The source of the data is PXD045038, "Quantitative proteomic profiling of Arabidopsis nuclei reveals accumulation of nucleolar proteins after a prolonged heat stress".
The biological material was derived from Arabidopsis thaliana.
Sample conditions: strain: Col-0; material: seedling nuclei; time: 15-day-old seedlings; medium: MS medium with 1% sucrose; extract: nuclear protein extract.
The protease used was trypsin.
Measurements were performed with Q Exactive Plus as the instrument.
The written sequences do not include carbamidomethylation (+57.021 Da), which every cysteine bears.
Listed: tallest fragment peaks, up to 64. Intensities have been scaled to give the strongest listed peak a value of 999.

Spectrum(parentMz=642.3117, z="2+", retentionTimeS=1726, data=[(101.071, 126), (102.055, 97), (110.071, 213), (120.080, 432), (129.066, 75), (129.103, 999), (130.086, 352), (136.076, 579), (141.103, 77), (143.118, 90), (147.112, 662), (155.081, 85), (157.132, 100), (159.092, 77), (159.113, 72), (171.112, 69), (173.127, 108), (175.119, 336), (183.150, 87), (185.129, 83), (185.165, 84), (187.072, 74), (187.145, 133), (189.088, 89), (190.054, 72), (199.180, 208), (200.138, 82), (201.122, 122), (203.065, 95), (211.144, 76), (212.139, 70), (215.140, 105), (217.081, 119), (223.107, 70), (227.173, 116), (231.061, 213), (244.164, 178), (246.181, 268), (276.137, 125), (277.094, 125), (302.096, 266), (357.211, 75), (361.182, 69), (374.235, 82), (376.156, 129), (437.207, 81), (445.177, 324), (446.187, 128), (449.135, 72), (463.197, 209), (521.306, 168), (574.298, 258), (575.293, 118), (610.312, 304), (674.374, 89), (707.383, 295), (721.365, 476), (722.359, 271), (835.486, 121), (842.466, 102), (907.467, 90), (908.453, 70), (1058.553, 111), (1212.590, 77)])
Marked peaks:
| m/z | ion |
|---|---|
| 147.112 | y1 +K |
| 246.181 | y2 +V |
| 374.235 | y3 +Q |
| 521.306 | y4 +F |
| 707.383 | y5 +W |
| 835.486 | y6 +K |
| 231.061 | b2 +DD |
| 302.096 | b3 +A |
| 449.135 | b4 +M[+15.9949] |
| 129.103 | y1-H2O |
| 130.086 | y1-NH3 |
| 357.211 | y3-NH3 |
| 203.065 | a2 |
| 101.071 | immonium Q |
| 120.080 | immonium F |
| 159.092 | immonium W |
Ranking: {"DDAM[+15.9949]KWFQVK": "highly likely"}
Modifications: oxidation on M4; Calculated monoisotopic mass: 1282.6016 Da; Mass error: +5.6 ppm; Backbone bonds with an ion: 8 of 9; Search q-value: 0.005; Measured neutral mass: 1282.609 Da; Order not shown by the fragments: none